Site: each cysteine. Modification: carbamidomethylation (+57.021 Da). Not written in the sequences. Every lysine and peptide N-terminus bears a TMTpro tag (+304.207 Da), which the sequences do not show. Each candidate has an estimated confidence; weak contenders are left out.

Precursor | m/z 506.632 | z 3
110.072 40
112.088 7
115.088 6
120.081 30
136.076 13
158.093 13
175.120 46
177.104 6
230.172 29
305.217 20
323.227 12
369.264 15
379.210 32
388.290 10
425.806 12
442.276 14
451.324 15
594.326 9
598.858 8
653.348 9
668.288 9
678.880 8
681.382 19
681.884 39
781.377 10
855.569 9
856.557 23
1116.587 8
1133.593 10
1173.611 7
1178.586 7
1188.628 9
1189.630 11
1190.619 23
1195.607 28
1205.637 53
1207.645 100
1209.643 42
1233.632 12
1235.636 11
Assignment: KICEGFR
ID confidence: confident, 98%
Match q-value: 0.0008 | Residues whose order the peaks leave open: C3-E4
Annotation:
- immonium R-NH3, 112.088
- immonium F, 120.081
- y1-NH3, 158.093
- y1, 175.120
- tag ion, 305.217
- b1++, 369.264
- y3, 379.210
- b2++, 425.806
- b5++, 598.858
- y5, 668.288
- y6, 781.377

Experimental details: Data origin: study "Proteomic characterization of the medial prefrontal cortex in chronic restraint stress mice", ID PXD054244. The sample under study is from Mus musculus. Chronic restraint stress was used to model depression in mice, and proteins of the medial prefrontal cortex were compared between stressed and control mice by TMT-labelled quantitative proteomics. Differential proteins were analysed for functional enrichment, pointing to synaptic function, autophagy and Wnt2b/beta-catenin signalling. The sample: material: medial prefrontal cortex. Digestion: trypsin. Instrument | Orbitrap Fusion Lumos.